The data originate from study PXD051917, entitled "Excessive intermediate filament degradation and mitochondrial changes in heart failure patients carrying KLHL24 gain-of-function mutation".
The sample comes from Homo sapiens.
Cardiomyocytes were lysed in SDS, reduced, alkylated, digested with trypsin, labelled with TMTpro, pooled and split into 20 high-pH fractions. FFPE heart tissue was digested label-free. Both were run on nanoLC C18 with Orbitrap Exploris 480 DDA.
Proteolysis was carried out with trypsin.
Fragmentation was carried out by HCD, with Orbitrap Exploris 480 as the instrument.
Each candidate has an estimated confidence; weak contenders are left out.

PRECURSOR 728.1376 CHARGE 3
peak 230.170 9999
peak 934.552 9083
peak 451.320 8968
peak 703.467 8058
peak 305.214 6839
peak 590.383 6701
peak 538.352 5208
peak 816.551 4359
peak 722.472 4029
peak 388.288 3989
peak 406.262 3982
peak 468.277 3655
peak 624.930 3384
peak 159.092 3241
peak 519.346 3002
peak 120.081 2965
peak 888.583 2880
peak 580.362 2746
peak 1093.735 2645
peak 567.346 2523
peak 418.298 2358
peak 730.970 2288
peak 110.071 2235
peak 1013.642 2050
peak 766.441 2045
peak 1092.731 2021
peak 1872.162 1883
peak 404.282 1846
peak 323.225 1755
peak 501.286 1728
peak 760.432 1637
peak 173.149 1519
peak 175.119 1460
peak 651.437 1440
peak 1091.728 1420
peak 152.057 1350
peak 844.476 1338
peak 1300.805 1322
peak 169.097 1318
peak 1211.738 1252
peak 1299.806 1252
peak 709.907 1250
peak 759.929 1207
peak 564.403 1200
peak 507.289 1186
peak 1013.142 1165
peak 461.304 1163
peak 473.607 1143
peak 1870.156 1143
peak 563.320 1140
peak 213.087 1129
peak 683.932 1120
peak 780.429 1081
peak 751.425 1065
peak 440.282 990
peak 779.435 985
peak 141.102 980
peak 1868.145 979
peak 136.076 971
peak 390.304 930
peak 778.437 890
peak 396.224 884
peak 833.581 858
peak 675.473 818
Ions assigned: [(305.21, "cleaved tag"), (406.26, "b1"), (451.32, "y1"), (519.35, "b2"), (538.35, "y2"), (590.38, "b3"), (624.93, "b6 2+"), (651.44, "y3"), (675.47, "a4"), (683.93, "y7 2+"), (703.47, "b4"), (722.47, "y4"), (730.97, "b8 2+"), (816.55, "b5"), (934.55, "y6")]
Candidate peptides:
  (+304.21)-TLALIK(+304.21)PDAISK(+304.21), 99%
Modifications: a TMTpro tag on the N-terminus, a TMTpro tag on K6 and a TMTpro tag on K12 | Precursor error: -0.4 ppm | Explained intensity: 44% | Backbone bonds with an ion: 10 of 11 | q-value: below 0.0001 | From protein: Nucleoside diphosphate kinase homolog 7 (NME7, Q9Y5B8) | Protein positions: 94-105 | Organism: Homo sapiens